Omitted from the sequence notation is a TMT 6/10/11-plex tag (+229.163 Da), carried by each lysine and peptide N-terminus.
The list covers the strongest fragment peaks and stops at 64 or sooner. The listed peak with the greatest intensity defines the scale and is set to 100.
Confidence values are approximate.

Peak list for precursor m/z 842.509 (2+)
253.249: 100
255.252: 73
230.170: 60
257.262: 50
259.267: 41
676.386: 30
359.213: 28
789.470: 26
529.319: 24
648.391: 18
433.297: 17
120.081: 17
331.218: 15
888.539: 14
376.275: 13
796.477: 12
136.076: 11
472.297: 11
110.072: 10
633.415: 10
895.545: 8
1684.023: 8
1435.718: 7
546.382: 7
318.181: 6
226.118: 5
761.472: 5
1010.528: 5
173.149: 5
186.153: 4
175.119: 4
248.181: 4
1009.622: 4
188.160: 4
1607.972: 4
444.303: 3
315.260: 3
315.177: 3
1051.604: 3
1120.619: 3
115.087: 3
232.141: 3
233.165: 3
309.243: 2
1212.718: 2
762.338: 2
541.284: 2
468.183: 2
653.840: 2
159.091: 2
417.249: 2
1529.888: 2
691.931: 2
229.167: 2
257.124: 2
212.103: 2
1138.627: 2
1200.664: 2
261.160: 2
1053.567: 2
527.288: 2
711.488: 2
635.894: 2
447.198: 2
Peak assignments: 376.275 -> y1+ | 433.297 -> y2+ | 546.382 -> y3+ | 633.415 -> y4+ | 796.477 -> y5+ | 895.545 -> y6+ | 1212.718 -> y9+ | 359.213 -> b1+ | 472.297 -> b2+ | 529.319 -> b3+ | 676.386 -> b4+ | 789.470 -> b5+ | 888.539 -> b6+ | 1051.604 -> b7+ | 1138.627 -> b8+ | 1120.619 -> b8-H2O+ | 331.218 -> a1+ | 444.303 -> a2+ | 648.391 -> a4+ | 761.472 -> a5+ | 318.181 -> int(IGF) | 417.249 -> int(GFIV) | 120.081 -> Imm-F | 136.076 -> Imm-Y | 230.170 -> tag ion
Proposed peptide: EIGFIVYSIGK
Confidence: very high
PTMs: only the fixed ones
Theoretical neutral mass: 1683.0013 Da
Explained intensity: 48%
Bond coverage: 10 of 10
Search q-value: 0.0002
Observed mass: 1683.003 Da
Order taken from the database: none

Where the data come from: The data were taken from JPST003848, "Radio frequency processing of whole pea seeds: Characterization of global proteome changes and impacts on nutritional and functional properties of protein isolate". Taxon: Lathyrus oleraceus subsp. oleraceus. The sample: material: seed protein isolate. The proteins had been digested by trypsin. The instrument in this experiment was Q Exactive.